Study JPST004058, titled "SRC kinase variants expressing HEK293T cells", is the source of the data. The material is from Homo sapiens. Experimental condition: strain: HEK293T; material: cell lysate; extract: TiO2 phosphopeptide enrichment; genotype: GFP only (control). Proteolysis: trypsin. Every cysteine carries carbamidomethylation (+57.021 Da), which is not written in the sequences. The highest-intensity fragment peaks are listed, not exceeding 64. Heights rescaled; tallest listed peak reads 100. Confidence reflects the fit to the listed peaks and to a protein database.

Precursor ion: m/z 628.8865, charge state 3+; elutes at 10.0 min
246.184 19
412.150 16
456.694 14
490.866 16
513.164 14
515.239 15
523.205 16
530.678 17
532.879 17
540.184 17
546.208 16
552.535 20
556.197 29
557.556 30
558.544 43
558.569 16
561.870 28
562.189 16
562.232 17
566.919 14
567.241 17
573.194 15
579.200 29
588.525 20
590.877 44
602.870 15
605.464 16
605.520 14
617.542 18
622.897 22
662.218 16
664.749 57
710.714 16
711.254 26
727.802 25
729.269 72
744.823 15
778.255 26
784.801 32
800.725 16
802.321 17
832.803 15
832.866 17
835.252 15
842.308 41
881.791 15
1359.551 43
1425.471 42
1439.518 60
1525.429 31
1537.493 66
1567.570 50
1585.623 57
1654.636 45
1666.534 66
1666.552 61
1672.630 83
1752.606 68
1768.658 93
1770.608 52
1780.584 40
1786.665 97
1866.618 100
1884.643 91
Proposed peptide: NSQEDS[Phospho]EDS[Phospho]EDKDVK
ID confidence: 90%
Modified residues: phosphorylation on S6 and phosphorylation on S9
Formula: C66H107N19O41P2
Calculated monoisotopic mass: 1883.6347 Da
Intensity explained: 29%
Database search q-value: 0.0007
Source protein: Nuclear ubiquitous casein and cyclin-dependent kinase substrate 1 (NUCKS1, Q9H1E3)
Protein's organism: Homo sapiens
Assignments: 246.184 -> y2; 778.255 -> y12²⁺; 1770.608 -> y14; 664.749 -> y11-H3PO4²⁺; 1537.493 -> y12-H2O; 729.269 -> y12-H3PO4²⁺; 1666.534 -> y13-NH3; 1672.630 -> y14-H3PO4; 1752.606 -> y14-H2O; 556.197 -> b5-H2O; 1884.643 -> prec